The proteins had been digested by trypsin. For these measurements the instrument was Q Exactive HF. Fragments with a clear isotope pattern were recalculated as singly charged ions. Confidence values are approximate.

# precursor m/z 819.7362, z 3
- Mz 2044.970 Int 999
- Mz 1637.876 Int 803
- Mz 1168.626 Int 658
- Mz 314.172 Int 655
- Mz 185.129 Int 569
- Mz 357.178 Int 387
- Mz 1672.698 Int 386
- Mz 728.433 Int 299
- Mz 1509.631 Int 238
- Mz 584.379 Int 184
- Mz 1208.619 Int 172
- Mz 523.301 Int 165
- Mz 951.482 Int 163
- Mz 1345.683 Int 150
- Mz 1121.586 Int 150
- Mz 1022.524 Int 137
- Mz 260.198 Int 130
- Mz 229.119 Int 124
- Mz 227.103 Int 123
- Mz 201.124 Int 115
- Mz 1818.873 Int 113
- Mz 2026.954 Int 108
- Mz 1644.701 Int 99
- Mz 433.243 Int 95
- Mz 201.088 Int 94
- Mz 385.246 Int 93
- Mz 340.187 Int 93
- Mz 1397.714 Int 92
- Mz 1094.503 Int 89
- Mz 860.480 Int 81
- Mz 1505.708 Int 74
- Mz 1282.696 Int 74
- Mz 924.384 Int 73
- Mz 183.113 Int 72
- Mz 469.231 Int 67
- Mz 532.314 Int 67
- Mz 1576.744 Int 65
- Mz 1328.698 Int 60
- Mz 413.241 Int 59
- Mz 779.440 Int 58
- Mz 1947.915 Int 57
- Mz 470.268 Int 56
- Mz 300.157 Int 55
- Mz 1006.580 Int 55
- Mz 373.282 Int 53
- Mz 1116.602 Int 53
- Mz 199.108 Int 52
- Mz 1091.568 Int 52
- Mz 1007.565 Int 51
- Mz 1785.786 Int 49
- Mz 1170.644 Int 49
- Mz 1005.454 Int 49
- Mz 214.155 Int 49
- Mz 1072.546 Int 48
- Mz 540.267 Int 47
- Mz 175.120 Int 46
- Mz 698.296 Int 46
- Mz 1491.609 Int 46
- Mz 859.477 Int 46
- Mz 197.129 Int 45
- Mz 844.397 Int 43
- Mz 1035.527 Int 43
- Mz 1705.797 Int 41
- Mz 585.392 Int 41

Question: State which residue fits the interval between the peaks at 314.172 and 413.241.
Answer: Delta = 99.069; match: valine (V) (residue mass 99.068).

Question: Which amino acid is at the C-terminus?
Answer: Residue: lysine (K).

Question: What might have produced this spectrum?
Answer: LAEVPELEAC[Carbamidomethyl]HSVAGDENYILK (confidence 0.99)

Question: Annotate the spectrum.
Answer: 260.198: y2 +LK | 373.282: y3 +I | 779.440: y6 +ENY | 951.482: y8 +GD | 1022.524: y9 +A | 1121.586: y10 +V | 1208.619: y11 +S | 1345.683: y12 +H | 1505.708: y13 +C[Carbamidomethyl] | 1576.744: y14 +A | 1705.797: y15 +E | 1818.873: y16 +L | 1947.915: y17 +E | 2044.970: y18 +P | 185.129: b2 +LA | 314.172: b3 +E | 413.241: b4 +V | 844.397: y15-H2O 2+ | 2026.954: y18-H2O | 385.246: a4 | 197.129: int VP | 199.108: int PE-CO | 201.088: int AE | 201.124: int EV-CO | 227.103: int PE | 229.119: int EV | 300.157: int AEV | 340.187: int PEL | 469.231: int PELE | 540.267: int PELEA

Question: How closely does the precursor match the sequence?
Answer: Calc. m/z 819.7371, error -1.0 ppm.

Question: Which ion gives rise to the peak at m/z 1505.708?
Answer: m/z 1505.708 corresponds to y13, i.e. the last 13 residues (CHSVAGDENYILK), charge 1+.